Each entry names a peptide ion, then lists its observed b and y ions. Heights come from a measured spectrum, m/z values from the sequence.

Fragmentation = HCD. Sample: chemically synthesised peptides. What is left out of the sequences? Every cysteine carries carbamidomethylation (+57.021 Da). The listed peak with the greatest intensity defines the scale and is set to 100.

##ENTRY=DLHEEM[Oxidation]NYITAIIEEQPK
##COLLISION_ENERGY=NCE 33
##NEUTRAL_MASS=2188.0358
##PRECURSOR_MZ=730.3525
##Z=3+
mass,int,ion
147.113,52.3,y1
229.118,17.4,b2
244.166,55.0,y2
366.177,13.3,b3
372.224,15.6,y3
386.153,24.8,b6 2+
443.174,21.4,b7 2+
501.267,24.1,y4
524.706,43.9,b8 2+
624.262,26.0,b5
630.309,68.7,y5
631.772,11.5,b10 2+
743.393,100.0,y6
771.298,40.6,b6
856.477,68.2,y7
885.341,98.0,b7
927.515,42.3,y8
1028.562,97.9,y9
1048.404,89.3,b8
1141.646,28.9,y10
1333.573,13.2,b11

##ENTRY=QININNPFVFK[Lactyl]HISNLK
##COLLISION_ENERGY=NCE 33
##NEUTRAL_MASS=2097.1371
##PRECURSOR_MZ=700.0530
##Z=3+
mass,int,ion
147.113,90.3,y1
242.150,19.6,b2
260.197,14.5,y2
356.193,7.4,b3
356.211,7.7,y6 2+
374.240,9.7,y3
461.272,39.4,y4
469.277,5.5,b4
529.803,6.8,y8 2+
574.356,24.5,y5
579.338,9.6,y9 2+
583.320,4.7,b5
652.872,7.3,y10 2+
694.372,22.9,b11 2+
701.398,66.2,y11 2+
711.415,52.4,y6
758.420,12.9,y12 2+
815.441,9.4,y13 2+
871.983,7.1,y14 2+
911.531,35.4,y7
1058.599,100.0,y8
1157.668,47.9,y9
1304.736,13.0,y10
1401.789,35.7,y11
1515.832,7.5,y12

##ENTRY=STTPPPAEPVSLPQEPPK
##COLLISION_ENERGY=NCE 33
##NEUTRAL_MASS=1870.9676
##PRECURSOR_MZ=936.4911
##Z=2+
mass,int,ion
147.113,15.1,y1
244.166,11.1,y2
341.218,66.0,y3
470.261,5.0,y4
694.875,9.0,y13 2+
695.372,41.0,y6
743.401,84.3,y14 2+
791.927,100.0,y15 2+
808.456,3.6,y7
895.488,7.6,y8
1091.609,47.7,y10
1220.652,7.4,y11
1274.663,5.8,b13
1291.689,4.6,y12
1388.742,27.5,y13
1485.795,28.7,y14
1582.848,6.2,y15

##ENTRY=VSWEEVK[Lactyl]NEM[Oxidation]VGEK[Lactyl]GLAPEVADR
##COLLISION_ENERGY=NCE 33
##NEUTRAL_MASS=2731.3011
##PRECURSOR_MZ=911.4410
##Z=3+
mass,int,ion
175.119,100.0,y1
343.677,21.3,y6 2+
460.251,16.0,y4
631.272,20.5,b5
686.347,88.8,y6
757.384,62.8,y7
870.468,22.8,y8
927.489,74.8,y9
1127.605,24.7,y10
1313.670,16.5,y12

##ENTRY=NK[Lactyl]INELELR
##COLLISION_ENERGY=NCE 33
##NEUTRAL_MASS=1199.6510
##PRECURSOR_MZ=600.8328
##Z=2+
mass,int,ion
175.119,21.0,y1
288.203,21.9,y2
315.166,76.1,b2
417.246,7.5,y3
428.250,12.3,b3
530.330,14.1,y4
659.372,10.8,y5
773.415,86.7,y6
886.499,100.0,y7
1086.615,2.5,y8

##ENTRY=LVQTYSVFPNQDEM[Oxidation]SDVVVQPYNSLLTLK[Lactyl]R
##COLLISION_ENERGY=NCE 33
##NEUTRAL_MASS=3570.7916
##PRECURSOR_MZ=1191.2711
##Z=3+
mass,int,ion
175.119,13.0,y1
213.160,3.8,b2
341.218,8.9,b3
375.235,7.0,y2
442.266,6.6,b4
488.319,4.6,y3
589.367,12.7,y4
605.329,2.5,b5
638.867,8.1,y10 2+
692.361,4.0,b6
702.451,8.8,y5
791.430,2.4,b7
815.535,3.7,y6
902.567,5.5,y7
938.498,4.1,b8
1016.610,5.9,y8
1179.673,7.3,y9
1276.726,100.0,y10
1404.785,33.6,y11
1503.853,25.0,y12
1602.921,8.3,y13
1817.017,2.5,y15